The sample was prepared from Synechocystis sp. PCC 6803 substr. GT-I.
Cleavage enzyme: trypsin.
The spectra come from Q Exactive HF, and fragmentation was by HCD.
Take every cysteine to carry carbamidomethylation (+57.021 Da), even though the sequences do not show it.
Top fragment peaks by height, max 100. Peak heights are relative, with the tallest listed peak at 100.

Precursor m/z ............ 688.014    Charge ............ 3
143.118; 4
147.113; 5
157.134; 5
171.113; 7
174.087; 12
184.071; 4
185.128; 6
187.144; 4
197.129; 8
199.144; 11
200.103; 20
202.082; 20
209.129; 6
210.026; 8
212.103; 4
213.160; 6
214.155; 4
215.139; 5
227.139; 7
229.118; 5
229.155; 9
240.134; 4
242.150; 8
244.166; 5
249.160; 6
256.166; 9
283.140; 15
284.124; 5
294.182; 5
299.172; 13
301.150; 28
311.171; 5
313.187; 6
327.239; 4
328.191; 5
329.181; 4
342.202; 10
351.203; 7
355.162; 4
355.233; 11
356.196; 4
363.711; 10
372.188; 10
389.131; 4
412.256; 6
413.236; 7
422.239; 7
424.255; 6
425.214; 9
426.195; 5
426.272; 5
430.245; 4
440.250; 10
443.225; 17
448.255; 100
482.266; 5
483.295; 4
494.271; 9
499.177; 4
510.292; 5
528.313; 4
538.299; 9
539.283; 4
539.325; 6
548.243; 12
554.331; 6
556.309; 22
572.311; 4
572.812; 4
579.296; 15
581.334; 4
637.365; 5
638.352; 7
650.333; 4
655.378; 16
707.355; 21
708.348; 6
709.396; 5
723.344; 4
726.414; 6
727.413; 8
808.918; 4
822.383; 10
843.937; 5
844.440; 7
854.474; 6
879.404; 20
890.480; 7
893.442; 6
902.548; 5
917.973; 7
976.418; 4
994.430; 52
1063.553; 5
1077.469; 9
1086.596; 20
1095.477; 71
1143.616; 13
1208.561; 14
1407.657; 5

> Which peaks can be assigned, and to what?
147.113 is y_1, 294.182 is y_2, 351.203 is y_3, 448.255 is y_4, 579.296 is y_5, 650.333 is y_6, 707.355 is y_7, 822.383 is y_8, 879.404 is y_9, 994.430 is y_10, 1095.477 is y_11, 548.243 is y_11^2+, 1208.561 is y_12, 1407.657 is y_14, 202.082 is b_2, 301.150 is b_3, 372.188 is b_4, 443.225 is b_5, 556.309 is b_6, 655.378 is b_7, 726.414 is b_8, 854.474 is b_9, 430.245 is y_4-H2O, 1077.469 is y_11-H2O, 184.071 is b_2-H2O, 283.140 is b_3-H2O, 284.124 is b_3-NH3, 355.162 is b_4-NH3, 425.214 is b_5-H2O, 426.195 is b_5-NH3, 538.299 is b_6-H2O, 539.283 is b_6-NH3, 637.365 is b_7-H2O, 638.352 is b_7-NH3, 174.087 is a_2, 528.313 is a_6, 143.118 is internal-VA-CO, 157.134 is internal-AI-CO, 171.113 is internal-VA, 185.128 is internal-AI, 187.144 is internal-IT-CO, 197.129 is internal-IT-H2O, 200.103 is internal-AQ, 213.160 is internal-IV, 214.155 is internal-QI-CO, 215.139 is internal-IT, 242.150 is internal-QI, 256.166 is internal-AAI, 299.172 is internal-VAQ, 313.187 is internal-AQI, 329.181 is internal-SVAA, 355.233 is internal-VAAI, 389.131 is internal-TN(deam)GN(deam), 412.256 is internal-IVAQ

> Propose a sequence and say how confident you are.
NSVAAIVAQITN(deam)GN(deam)GAMPGFK [99%]

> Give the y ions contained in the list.
y1, y2, y3, y4, y5, y6, y7, y8, y9, y10, y11, y12 and y14.

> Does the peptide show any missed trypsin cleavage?
No missed sites.

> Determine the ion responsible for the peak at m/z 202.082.
The peak at m/z 202.082 is assigned to b_2, which represents the first 2 residues (NS), charge 1+.